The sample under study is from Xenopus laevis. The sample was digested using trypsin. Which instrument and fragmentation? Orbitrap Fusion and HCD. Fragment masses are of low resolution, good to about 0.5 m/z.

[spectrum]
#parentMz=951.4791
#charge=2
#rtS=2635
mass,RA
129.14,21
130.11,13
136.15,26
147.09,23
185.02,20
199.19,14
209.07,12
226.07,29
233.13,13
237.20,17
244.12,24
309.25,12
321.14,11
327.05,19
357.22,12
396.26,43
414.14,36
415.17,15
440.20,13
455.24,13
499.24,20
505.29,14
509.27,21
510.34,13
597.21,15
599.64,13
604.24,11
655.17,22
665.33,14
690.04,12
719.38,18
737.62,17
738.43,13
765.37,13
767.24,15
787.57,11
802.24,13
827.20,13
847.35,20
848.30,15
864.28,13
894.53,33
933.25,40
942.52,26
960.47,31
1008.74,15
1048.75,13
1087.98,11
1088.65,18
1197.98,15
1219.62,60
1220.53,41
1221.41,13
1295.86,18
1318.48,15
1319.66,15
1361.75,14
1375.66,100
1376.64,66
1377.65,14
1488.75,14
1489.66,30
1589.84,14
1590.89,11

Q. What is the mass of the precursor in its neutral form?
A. The value is 1900.944 Da, the product of (m/z − 1.00728) and 2.

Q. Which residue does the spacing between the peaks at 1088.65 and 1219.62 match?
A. Gap: 130.97 | Match: methionine (M) | Residue mass: 131.04

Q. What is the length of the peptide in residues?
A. The peptide has 18 residues.

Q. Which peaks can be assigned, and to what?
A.
719.38,y7
847.35,y8 +Q
960.47,y9 +L
1088.65,y10 +Q
1219.62,y11 +M
1375.66,y13 +GV
1488.75,y14 +I
1589.84,y15 +T
185.02,b2 +SP
414.14,b4 +QT
396.26,b4-H2O
509.27,b5-H2O
665.33,b7-H2O
499.24,a5
1220.53,y11 iso1
1376.64,y13 iso1
1590.89,y15 iso1

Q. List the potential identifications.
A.
  SPQTIGVMQLQSGTQGNR - 99%

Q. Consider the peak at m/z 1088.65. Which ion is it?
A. m/z 1088.65 is assigned as y10, that is, the last 10 residues (QLQSGTQGNR), charge 1+.

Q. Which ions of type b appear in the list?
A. b2 and b4.